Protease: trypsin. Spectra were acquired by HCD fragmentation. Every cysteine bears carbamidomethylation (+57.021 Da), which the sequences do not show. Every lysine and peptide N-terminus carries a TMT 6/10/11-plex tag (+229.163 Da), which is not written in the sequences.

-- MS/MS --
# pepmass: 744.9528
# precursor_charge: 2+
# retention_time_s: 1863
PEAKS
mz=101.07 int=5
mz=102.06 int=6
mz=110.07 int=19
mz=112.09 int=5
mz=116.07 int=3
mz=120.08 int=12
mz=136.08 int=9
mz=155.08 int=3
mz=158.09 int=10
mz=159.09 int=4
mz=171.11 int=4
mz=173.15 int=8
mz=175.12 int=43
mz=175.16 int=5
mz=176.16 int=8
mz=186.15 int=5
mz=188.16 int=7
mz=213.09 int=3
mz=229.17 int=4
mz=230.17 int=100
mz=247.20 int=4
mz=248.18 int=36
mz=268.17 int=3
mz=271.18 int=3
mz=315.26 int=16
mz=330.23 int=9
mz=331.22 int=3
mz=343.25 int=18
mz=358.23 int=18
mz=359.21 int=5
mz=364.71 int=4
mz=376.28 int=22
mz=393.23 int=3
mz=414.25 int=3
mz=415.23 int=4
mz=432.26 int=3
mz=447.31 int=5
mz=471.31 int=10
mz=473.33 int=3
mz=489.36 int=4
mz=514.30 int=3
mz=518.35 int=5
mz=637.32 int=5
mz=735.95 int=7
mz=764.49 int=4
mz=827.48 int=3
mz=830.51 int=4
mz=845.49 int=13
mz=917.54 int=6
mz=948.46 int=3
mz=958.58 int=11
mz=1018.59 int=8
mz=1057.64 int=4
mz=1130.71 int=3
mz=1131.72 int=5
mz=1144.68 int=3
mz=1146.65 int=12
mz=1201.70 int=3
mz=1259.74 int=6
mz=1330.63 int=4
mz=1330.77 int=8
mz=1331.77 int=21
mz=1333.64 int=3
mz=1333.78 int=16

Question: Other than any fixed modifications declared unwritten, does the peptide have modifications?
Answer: Negative.

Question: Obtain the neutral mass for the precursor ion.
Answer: Evaluating 2 × (m/z − 1.00728) gives 1487.891 Da.

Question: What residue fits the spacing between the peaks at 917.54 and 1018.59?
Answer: Difference 101.05, in line with threonine (T) (residue mass 101.05).

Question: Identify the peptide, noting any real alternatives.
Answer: LQTSSVLVSGLR
Estimated confidence: 99%

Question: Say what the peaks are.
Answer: imm Q at 101.07; imm R-17 at 112.09; y1-17 at 158.09; y1 at 175.12; whole tag at 230.17; y2-17 at 271.18; a1 at 315.26; b1 at 343.25; y4-18 at 414.25; y4-17 at 415.23; y4 at 432.26; b2 at 471.31; y5-17 at 514.30; precursor-18^2 at 735.95; b6-18 at 827.48; y8 at 830.51; b6 at 845.49; y9 at 917.54; b7 at 958.58; y10 at 1018.59; b8 at 1057.64; b9 at 1144.68; y11 at 1146.65; b10 at 1201.70

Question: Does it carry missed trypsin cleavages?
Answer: The peptide contains none.